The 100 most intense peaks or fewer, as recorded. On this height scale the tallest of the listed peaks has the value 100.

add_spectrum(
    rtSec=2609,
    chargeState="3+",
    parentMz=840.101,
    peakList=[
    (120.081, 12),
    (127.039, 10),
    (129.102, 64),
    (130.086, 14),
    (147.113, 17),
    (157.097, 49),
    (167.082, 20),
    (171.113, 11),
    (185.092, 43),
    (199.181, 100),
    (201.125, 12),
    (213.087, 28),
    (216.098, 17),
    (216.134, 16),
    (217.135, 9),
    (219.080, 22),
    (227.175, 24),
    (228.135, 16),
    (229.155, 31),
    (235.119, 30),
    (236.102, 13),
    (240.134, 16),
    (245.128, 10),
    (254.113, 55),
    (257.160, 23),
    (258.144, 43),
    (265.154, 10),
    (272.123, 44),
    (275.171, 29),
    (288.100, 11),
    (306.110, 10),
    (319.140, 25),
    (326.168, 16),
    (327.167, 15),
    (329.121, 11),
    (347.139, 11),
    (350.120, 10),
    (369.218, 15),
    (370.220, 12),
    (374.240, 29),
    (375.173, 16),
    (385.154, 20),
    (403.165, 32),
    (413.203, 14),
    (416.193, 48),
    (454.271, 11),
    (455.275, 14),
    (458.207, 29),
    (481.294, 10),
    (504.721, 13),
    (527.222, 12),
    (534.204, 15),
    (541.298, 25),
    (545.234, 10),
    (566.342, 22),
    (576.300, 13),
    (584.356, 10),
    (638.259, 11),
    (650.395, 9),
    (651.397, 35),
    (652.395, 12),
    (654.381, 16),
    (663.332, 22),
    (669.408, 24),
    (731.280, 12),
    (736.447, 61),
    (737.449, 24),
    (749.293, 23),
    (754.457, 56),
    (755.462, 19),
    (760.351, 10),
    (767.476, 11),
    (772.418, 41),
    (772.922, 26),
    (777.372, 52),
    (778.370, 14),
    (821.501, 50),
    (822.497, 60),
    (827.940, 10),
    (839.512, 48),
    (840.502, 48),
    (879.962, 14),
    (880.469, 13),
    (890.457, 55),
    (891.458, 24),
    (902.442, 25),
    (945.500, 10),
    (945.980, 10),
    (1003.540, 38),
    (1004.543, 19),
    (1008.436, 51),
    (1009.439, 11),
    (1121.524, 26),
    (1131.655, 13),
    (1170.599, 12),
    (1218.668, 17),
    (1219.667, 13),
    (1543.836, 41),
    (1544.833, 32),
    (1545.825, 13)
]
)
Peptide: LLPSSMMSQPDLSKIINSSDVQK
Confidence in the match: 99%
Modified residues: none | Elemental formula: C107H184N28O37S2 | Intensity explained: 45% | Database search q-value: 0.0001 | Measured neutral mass: 2517.281 Da | Specificity: one end was not made by the enzyme | Order not fixed by the main ion series: P3-M7, S8-Q9, P10-L12, S13-K14, S19-D20
Ion assignments:
147.113: y1
275.171: y2
374.240: y3
576.300: y5
663.332: y6
777.372: y7
890.457: y8
1003.540: y9
1218.668: y11
1543.836: y14
772.418: y14^2
879.962: y16^2
227.175: b2
129.102: y1-18
130.086: y1-17
257.160: y2-18
258.144: y2-17
760.351: y7-17
827.940: y15-17^2
199.181: a2
254.113: internal PSS-18
272.123: internal PSS
288.100: internal SSM-18
306.110: internal SSM
326.168: internal PDL
347.139: internal MSQ
350.120: internal SMM
403.165: internal PSSM
413.203: internal PDLS
534.204: internal PSSMM
541.298: internal PDLSK
654.381: internal PDLSKI
772.922: y14^2+i
778.370: y7+i
880.469: y16^2+i
891.458: y8+i
1004.543: y9+i
1219.667: y11+i
1544.833: y14+i
1545.825: y14+2i

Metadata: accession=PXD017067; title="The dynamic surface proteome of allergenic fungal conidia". Recorded for this sample: organism: Alternaria alternata; material: resting conidia. Digestion of the proteins employed trypsin. Run on Q Exactive.